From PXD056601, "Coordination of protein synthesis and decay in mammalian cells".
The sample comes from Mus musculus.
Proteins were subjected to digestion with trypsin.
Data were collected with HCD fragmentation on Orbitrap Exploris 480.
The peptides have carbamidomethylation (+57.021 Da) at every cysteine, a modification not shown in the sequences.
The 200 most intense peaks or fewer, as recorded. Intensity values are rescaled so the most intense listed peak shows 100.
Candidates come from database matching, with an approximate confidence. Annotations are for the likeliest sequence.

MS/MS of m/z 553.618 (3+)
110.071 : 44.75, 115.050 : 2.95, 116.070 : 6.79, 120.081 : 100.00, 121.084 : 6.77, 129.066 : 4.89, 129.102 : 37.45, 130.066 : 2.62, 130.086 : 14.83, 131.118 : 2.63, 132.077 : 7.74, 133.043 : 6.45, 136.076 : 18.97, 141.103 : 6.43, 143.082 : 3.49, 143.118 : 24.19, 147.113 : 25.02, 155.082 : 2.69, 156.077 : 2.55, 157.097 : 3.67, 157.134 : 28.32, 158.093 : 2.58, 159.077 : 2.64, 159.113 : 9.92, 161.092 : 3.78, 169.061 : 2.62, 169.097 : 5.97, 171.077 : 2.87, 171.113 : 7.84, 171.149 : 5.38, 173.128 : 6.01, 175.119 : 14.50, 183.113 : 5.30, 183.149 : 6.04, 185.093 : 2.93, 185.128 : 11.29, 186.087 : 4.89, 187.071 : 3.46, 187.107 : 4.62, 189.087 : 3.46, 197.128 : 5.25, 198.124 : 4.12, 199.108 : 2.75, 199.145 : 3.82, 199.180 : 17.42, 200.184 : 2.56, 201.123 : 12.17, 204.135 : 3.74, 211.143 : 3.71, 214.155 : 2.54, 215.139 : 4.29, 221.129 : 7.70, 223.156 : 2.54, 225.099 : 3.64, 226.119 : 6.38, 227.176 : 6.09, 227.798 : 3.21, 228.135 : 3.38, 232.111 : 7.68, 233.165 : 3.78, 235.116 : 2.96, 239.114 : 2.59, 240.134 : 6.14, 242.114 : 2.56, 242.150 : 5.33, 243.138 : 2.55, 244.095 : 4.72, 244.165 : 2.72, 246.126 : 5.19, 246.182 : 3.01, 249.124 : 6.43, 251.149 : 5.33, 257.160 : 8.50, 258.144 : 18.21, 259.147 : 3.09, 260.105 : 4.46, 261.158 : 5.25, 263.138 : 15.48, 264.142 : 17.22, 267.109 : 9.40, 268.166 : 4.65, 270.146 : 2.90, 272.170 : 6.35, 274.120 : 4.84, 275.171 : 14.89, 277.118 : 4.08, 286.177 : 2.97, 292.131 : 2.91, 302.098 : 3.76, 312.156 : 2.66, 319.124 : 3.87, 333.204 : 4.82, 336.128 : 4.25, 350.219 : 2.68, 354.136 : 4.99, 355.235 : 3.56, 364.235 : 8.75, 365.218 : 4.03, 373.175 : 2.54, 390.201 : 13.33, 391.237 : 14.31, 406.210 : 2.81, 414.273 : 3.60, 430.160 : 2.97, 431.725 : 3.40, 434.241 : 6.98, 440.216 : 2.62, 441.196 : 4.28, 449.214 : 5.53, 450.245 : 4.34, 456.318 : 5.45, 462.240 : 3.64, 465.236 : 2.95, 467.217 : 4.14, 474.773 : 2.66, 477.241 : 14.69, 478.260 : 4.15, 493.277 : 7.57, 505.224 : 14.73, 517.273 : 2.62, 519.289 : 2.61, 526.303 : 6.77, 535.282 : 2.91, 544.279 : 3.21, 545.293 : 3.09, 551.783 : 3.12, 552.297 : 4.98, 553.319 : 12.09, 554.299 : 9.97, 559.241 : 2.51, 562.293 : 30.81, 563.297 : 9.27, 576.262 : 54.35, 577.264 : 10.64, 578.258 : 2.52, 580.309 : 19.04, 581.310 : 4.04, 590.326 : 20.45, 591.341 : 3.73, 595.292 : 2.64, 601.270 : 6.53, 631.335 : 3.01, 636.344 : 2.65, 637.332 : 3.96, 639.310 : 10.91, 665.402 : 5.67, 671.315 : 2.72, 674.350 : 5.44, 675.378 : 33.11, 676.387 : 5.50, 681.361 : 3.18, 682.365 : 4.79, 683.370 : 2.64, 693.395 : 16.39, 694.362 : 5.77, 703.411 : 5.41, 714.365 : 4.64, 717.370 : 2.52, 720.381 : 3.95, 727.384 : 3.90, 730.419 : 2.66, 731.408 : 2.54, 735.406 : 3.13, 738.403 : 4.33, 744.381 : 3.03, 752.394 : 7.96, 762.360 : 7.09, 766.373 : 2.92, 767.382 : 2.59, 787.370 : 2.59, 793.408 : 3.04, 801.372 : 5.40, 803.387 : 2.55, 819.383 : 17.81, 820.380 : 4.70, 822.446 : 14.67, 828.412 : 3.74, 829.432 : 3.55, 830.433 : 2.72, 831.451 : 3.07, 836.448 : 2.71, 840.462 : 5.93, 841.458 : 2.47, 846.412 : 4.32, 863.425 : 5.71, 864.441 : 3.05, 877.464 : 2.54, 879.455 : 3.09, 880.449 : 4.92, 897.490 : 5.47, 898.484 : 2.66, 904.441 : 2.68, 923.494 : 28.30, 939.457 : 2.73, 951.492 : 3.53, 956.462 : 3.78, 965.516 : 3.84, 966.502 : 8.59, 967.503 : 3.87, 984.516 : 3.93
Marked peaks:
  147.113 y1+ +K
  275.171 y2+ +Q
  390.201 y3+ +D
  505.224 y4+ +D
  576.262 y5+ +A
  762.360 y7+ +SV
  819.383 y8+ +G
  227.176 b2+ +LL
  364.235 b3+ +H
  493.277 b4+ +E
  580.309 b5+ +S
  693.395 b6+ +L
  840.462 b7+ +F
  897.490 b8+ +G
  984.516 b9+ +S
  129.102 y1-H2O+
  130.086 y1-NH3+
  257.160 y2-H2O+
  258.144 y2-NH3+
  373.175 y3-NH3+
  559.241 y5-NH3+
  801.372 y8-H2O+
  639.310 y12-H2O++
  562.293 b5-H2O+
  675.378 b6-H2O+
  822.446 b7-H2O+
  966.502 b9-H2O+
  199.180 a2+
  665.402 a6+
  143.118 int. VA-CO
  159.077 int. AD-CO
  159.113 int. SV-CO
  169.097 int. SV-H2O
  171.113 int. VA
  173.128 int. SL-CO
  183.113 int. SL-H2O
  187.071 int. AD
  187.107 int. SV
  201.123 int. SL
  223.156 int. LH-CO
  233.165 int. LF-CO
  239.114 int. HE-CO
  244.095 int. DQ
  251.149 int. LH
  261.158 int. LF
  267.109 int. HE
  274.120 int. FGS-H2O
  292.131 int. FGS
  302.098 int. ADD
  430.160 int. ADDQ
  110.071 immonium H
  120.081 immonium F
  121.084 immonium F isotope
  200.184 a2+ isotope
  259.147 y2-NH3+ isotope
  563.297 b5-H2O+ isotope
  577.264 y5+ isotope
  581.310 b5+ isotope
  676.387 b6-H2O+ isotope
  820.380 y8+ isotope
  967.503 b9-H2O+ isotope
Plausible peptides:
* LLHESLFGSVADDQK, 99%
Elemental formula: C73H115N19O25
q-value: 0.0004
Precursor neutral mass: 1657.832 Da
Order not fixed by the main ion series: none